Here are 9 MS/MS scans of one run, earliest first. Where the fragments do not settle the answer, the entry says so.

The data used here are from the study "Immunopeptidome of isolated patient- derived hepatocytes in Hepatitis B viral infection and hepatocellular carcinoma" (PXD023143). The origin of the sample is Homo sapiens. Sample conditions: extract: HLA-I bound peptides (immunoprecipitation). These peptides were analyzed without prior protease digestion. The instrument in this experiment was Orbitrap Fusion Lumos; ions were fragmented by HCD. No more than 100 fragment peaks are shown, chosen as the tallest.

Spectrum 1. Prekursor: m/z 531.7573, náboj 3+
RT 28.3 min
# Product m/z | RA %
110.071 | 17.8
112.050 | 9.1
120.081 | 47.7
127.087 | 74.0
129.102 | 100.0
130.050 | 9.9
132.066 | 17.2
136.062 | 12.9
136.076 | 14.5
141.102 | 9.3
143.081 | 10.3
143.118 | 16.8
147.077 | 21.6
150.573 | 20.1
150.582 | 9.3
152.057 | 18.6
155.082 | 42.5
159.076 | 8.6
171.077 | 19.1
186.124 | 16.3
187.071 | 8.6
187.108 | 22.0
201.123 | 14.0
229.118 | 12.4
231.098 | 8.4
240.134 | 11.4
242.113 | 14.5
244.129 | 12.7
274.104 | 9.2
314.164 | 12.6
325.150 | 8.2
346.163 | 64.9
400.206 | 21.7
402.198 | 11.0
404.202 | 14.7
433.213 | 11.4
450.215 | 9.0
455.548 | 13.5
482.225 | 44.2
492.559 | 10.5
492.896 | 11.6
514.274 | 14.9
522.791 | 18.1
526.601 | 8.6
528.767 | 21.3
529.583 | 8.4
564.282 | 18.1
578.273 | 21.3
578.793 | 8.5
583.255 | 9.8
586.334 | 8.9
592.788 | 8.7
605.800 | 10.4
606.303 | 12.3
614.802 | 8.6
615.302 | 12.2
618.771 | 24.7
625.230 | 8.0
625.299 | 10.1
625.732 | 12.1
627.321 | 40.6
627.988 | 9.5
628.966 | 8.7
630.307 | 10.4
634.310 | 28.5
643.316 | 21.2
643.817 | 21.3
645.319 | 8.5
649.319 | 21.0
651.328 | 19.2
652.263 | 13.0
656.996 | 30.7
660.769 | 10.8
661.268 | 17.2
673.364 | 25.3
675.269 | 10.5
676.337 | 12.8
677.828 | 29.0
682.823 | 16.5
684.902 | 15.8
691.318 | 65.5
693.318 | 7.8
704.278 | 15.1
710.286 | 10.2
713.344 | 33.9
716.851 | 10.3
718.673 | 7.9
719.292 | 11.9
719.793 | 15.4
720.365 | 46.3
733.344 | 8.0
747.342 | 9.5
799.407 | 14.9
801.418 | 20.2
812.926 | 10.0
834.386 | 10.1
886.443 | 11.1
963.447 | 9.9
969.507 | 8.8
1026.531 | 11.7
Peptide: unidentified

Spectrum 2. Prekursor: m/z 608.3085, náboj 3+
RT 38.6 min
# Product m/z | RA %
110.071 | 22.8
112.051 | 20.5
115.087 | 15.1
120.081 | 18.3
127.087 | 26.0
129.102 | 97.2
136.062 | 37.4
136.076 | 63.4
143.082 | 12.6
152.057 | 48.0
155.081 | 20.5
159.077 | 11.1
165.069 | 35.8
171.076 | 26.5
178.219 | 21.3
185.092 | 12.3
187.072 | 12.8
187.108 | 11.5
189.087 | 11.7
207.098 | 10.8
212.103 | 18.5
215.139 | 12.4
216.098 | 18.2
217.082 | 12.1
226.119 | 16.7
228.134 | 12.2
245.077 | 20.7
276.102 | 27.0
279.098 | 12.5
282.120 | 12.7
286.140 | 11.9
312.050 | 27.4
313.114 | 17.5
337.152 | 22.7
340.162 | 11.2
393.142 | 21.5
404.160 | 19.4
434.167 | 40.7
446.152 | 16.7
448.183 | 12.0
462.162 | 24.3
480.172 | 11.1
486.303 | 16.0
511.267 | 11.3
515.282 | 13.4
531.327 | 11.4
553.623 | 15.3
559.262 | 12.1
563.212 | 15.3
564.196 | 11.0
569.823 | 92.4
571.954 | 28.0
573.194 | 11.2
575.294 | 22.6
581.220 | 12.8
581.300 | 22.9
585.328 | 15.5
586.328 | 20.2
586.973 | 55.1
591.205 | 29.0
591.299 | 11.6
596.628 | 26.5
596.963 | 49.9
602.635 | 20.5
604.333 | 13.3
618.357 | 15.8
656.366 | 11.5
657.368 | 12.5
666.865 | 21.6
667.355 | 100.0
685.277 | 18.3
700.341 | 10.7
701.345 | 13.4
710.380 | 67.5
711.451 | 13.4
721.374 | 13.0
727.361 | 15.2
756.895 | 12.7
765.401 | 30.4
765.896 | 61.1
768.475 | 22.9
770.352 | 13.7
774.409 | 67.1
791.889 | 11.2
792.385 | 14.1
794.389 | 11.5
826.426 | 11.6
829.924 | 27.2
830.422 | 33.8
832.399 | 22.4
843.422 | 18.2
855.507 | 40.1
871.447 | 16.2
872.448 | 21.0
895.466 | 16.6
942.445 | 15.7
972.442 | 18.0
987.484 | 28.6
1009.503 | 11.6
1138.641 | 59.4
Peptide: M(+15.99)QQSGHPWSGPKPRLT, probability 98%
Chemical formula: C79H123N25O23S; Taxon: Homo sapiens
Ion assignments: 569.823 = y10^2, 710.380 = y13^2, 774.409 = y14^2, 765.896 = y14-NH3^2, 1138.641 = y10, 586.973 = prec-CH4SO^3, 855.507 = y8, 830.422 = y15-NH3^2 13C, 765.401 = y14-H2O^2, 829.924 = y15-NH3^2, 276.102 = b2, 768.475 = y7, 110.071 = immonium H, 666.865 = y12^2, 602.635 = prec-NH3^3, 404.160 = b3, 212.103 = b2-CH4SO, 685.277 = b6, 843.422 = b15-H2O^2, 486.303 = y4, 711.451 = y6, 282.120 = internal SGH, 215.139 = y2-H2O, 340.162 = b3-CH4SO

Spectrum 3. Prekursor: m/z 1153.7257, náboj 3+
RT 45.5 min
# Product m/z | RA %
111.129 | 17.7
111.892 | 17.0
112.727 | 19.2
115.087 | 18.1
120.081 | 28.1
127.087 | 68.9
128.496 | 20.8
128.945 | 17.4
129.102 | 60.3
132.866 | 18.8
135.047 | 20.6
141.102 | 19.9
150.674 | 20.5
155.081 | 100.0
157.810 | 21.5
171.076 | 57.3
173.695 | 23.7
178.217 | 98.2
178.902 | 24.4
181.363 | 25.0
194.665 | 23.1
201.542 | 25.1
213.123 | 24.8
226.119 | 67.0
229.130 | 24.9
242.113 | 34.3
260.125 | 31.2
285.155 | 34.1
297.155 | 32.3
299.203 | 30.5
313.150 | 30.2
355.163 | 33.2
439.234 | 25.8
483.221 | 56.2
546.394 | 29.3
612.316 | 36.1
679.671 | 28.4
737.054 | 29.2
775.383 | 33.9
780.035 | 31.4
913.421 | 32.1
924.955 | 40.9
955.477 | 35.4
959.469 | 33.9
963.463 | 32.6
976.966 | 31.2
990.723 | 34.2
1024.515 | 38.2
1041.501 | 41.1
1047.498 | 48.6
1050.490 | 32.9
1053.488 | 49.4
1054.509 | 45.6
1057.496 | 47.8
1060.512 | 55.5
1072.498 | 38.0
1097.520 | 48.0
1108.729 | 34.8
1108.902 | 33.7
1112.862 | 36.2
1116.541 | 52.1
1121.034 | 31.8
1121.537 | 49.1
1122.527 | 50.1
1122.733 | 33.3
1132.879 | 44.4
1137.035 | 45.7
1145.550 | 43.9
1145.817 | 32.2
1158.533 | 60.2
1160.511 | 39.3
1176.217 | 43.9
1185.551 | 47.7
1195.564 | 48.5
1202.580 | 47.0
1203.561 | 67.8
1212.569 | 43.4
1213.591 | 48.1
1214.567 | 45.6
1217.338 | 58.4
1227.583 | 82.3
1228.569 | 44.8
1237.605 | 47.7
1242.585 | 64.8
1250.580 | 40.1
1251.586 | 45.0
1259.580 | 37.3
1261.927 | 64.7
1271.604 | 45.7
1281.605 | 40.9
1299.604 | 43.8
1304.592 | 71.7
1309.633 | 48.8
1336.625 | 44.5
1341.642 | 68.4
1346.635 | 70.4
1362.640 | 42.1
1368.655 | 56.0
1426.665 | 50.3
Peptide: unassigned

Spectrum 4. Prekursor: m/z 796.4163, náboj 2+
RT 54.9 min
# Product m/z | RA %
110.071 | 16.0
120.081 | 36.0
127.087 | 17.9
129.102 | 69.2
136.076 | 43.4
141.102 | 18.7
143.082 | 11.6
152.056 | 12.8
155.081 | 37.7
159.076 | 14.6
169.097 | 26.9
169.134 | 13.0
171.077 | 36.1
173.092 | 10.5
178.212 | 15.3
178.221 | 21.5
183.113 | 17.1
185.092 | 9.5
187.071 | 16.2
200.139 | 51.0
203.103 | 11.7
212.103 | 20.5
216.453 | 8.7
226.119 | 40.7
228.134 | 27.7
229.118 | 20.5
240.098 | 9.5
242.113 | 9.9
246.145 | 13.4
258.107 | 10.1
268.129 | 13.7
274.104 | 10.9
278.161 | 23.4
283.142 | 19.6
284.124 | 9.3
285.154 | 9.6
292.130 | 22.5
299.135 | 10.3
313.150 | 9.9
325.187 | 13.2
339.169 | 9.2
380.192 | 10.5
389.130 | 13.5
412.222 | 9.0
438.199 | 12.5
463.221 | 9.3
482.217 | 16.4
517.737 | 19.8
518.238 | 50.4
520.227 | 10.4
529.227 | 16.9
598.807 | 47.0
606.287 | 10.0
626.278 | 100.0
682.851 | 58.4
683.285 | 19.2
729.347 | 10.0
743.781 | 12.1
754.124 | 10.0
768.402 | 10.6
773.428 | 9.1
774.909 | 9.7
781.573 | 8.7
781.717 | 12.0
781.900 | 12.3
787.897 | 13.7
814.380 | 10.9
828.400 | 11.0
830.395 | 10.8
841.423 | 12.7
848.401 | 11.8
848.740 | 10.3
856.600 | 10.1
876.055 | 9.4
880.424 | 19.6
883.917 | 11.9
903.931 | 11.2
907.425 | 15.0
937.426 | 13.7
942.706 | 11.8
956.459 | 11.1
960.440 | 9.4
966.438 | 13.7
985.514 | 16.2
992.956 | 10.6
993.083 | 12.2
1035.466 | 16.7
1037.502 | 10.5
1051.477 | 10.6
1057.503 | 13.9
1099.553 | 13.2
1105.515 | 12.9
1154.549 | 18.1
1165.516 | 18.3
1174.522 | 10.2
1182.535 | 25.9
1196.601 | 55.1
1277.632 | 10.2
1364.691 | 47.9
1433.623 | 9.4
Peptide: NLPAPNPDHVGGYKL, probability 95%
Chemical formula: C72H110N20O21; Taxon: Homo sapiens
Ion assignments: 682.851 = y13^2, 1196.601 = y11, 200.139 = a2, 1364.691 = y13, 598.807 = y11^2, 136.076 = immonium Y, 228.134 = b2, 283.142 = internal APN, 985.514 = y9, 110.071 = immonium H, 787.897 = prec-NH3^2, 325.187 = b3, 1099.553 = y10, 956.459 = b9, 380.192 = internal PAPN, 773.428 = y7

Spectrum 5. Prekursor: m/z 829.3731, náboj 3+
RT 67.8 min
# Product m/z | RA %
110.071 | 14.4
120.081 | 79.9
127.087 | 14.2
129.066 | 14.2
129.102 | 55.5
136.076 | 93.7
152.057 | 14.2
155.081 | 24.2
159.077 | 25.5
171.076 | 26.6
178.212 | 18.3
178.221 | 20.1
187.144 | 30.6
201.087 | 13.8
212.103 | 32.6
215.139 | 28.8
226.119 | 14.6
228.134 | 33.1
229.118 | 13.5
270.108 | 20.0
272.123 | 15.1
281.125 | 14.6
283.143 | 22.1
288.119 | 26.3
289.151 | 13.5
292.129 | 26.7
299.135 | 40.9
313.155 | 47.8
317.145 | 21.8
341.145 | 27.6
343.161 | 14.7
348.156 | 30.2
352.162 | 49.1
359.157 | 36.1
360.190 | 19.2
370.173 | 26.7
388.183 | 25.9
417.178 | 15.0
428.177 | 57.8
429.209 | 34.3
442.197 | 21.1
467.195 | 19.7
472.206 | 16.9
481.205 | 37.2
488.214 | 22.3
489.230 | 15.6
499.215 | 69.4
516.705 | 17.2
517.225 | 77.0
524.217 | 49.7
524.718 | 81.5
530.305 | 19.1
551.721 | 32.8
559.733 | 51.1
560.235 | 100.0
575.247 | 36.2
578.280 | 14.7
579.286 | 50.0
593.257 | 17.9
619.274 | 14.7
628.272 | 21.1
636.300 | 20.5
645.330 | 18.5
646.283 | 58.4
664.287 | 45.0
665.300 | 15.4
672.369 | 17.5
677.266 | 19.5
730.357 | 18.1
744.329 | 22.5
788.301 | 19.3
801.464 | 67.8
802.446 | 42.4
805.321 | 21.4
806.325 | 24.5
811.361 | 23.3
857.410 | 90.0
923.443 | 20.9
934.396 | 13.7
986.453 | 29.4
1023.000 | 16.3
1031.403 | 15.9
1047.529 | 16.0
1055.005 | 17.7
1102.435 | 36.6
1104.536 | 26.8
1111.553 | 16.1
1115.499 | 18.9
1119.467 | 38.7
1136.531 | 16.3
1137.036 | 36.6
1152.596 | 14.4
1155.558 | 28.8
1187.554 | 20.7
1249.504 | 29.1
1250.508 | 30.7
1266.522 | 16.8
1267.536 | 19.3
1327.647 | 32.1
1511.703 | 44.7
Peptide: no peptide assigned
Seems to contain ions of: ITYSLLM(+15.99)HPDALEEPDDQNRI/3 at m/z 829.40, with 215.139 = b2, 530.305 = y4, 645.330 = y5, 857.410 = y7, 986.453 = y8, 1115.499 = y9, 1511.703 = y13

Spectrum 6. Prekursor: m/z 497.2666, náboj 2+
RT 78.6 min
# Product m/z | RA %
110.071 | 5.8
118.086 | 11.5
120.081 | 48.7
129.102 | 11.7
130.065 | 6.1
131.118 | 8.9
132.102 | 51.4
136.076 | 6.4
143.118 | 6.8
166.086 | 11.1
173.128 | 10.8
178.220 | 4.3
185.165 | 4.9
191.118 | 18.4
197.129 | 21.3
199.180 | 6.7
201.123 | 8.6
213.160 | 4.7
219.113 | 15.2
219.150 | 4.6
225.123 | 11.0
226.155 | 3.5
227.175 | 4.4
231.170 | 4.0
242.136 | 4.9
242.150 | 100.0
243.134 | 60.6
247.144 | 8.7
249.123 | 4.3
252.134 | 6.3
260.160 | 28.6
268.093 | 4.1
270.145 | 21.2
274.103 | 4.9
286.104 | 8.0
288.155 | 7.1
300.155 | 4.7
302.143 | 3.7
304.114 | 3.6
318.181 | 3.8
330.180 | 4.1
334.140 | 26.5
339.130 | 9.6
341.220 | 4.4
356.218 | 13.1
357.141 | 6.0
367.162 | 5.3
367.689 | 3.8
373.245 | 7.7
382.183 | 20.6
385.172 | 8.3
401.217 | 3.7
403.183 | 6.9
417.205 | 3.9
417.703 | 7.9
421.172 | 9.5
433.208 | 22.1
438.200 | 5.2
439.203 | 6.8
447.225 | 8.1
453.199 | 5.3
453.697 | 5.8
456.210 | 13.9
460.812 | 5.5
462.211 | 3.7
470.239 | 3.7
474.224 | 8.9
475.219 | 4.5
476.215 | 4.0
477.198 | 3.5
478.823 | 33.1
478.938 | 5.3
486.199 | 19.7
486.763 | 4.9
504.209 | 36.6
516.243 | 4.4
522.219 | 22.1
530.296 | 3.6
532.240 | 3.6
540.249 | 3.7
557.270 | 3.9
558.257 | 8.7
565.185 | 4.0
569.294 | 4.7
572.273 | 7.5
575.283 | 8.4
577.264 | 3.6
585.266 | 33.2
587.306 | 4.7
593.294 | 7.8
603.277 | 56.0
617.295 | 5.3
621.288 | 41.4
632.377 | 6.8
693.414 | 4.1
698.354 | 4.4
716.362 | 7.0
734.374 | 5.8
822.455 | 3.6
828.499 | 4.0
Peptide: FADSTVLQL, probability 98%
Chemical formula: C45H72N10O15; Taxon: Homo sapiens
Ion assignments: 242.150 = y2-H2O, 243.134 = y2-NH3, 603.277 = b6-H2O, 132.102 = y1, 120.081 = immonium F, 621.288 = b6, 504.209 = b5-H2O, 260.160 = y2, 334.140 = b3, 522.219 = b5, 270.145 = internal STV-H2O, 191.118 = a2, 219.113 = b2, 356.218 = y3-NH3, 421.172 = b4, 286.104 = internal DST-H2O, 593.294 = a6, 373.245 = y3, 288.155 = internal STV, 716.362 = b7-H2O, 403.183 = internal DSTV, 734.374 = b7, 274.103 = internal ADS, 341.220 = internal VLQ, 304.114 = internal DST

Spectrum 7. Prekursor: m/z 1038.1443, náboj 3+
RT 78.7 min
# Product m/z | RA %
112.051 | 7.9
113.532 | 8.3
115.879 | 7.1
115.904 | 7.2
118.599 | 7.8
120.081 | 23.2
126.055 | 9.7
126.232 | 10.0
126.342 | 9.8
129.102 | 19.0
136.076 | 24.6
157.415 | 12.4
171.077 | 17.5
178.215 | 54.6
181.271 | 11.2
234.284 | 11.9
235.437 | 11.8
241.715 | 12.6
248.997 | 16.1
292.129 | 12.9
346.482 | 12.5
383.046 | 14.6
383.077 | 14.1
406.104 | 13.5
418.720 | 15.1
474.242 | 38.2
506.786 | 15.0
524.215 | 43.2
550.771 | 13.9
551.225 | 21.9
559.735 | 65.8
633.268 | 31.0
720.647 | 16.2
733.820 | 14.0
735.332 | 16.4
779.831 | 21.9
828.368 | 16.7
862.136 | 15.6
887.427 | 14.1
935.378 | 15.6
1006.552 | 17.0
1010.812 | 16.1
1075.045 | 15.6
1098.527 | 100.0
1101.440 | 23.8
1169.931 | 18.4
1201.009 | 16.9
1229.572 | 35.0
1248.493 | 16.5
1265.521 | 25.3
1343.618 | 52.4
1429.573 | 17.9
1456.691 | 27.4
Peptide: unknown

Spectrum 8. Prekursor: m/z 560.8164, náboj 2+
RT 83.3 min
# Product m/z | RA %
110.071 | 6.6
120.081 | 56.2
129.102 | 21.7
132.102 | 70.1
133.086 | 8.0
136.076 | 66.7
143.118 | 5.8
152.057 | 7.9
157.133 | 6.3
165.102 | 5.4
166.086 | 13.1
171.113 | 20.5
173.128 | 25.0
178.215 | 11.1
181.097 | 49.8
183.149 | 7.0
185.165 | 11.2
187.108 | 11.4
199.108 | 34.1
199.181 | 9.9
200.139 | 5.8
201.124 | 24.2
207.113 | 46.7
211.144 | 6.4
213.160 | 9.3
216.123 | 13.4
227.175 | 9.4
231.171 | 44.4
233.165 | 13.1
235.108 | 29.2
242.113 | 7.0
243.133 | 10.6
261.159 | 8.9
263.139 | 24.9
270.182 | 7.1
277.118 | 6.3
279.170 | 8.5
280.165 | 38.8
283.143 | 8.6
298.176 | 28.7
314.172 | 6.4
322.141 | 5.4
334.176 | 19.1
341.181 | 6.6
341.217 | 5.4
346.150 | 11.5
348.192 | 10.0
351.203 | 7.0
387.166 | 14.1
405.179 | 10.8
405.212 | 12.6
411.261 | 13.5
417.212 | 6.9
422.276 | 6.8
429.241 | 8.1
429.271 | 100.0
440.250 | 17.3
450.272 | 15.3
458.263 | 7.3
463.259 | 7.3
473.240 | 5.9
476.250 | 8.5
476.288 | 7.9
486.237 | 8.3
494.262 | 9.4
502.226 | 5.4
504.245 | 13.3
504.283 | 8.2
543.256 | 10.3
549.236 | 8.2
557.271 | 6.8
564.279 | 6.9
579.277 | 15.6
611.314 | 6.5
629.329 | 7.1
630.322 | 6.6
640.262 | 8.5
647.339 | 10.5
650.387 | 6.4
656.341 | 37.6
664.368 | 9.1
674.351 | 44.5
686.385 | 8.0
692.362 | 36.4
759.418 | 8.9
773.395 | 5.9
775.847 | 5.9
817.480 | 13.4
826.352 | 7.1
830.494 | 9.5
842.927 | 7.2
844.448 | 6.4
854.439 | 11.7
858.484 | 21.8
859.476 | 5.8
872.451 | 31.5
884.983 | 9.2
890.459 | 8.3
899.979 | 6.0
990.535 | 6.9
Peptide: YASTVGLPTVL, probability 95%
Chemical formula: C52H85N11O16; Taxon: Homo sapiens
Ion assignments: 429.271 = y4, 132.102 = y1, 136.076 = immonium Y, 207.113 = a2, 674.351 = b7-H2O, 231.171 = y2, 280.165 = internal PTV-H2O, 692.362 = b7, 872.451 = b9-H2O, 235.108 = b2, 298.176 = internal PTV, 579.277 = b6, 411.261 = y4-H2O, 504.245 = b5-H2O, 405.179 = b4-H2O, 213.160 = y2-H2O, 664.368 = a7, 890.459 = b9, 270.182 = internal VGL, 322.141 = b3

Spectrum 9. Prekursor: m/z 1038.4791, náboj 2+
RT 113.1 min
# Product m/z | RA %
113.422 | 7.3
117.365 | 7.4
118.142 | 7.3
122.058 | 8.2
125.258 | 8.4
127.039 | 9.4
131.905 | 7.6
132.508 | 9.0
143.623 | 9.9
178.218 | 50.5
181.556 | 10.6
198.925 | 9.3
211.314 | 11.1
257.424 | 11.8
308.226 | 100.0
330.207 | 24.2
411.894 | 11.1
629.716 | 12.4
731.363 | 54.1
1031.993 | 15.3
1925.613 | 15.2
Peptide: no peptide assigned